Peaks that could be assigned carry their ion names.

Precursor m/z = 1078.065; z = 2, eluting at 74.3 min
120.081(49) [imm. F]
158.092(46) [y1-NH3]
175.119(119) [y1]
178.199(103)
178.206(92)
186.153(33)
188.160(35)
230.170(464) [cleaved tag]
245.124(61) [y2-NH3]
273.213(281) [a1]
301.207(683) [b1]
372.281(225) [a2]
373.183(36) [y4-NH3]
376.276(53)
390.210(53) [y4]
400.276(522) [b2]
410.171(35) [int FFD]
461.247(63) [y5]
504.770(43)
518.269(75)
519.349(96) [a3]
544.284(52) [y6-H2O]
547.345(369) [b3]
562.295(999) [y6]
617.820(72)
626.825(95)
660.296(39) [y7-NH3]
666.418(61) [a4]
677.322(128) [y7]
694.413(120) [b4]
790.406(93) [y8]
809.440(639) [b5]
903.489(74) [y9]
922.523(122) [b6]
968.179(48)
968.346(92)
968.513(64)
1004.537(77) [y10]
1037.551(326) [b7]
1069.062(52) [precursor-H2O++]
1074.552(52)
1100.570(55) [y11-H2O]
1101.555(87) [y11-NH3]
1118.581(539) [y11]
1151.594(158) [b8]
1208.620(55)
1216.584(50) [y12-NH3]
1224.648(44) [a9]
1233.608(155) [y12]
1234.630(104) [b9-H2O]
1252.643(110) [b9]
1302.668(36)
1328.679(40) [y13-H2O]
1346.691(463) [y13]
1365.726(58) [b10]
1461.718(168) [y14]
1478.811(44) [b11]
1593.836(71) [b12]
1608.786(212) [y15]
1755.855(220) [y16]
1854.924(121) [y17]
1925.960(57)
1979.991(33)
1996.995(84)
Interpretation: [TMT6plex]-AVFFDLDNTLIDTAGASR, probability 0.99
PTMs: a TMT 6/10/11-plex tag on the N-terminus
Formula: C93[13C]4H152N23[15N]O31
Matched intensity: 88%
Cleavages seen: 15 of 17
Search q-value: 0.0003
Protein match: N-acylneuraminate-9-phosphatase (Nanp, Q9CPT3)
Position in protein: 8-25
Stretches of unproven order: G15-S17

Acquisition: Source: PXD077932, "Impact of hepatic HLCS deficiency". Source species: Mus musculus. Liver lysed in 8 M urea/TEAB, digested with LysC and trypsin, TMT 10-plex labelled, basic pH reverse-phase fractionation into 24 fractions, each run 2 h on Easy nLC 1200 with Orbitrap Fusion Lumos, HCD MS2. Experimental condition: run type: fraction series; material: liver; genotype: Hlcs floxed; time: 24 h fasted; tmt mix: eGFP-injected control and iCre-injected Hlcs liver knockout; fraction: 8. Digestion of the proteins employed trypsin. Which instrument and fragmentation? Orbitrap Fusion Lumos and HCD.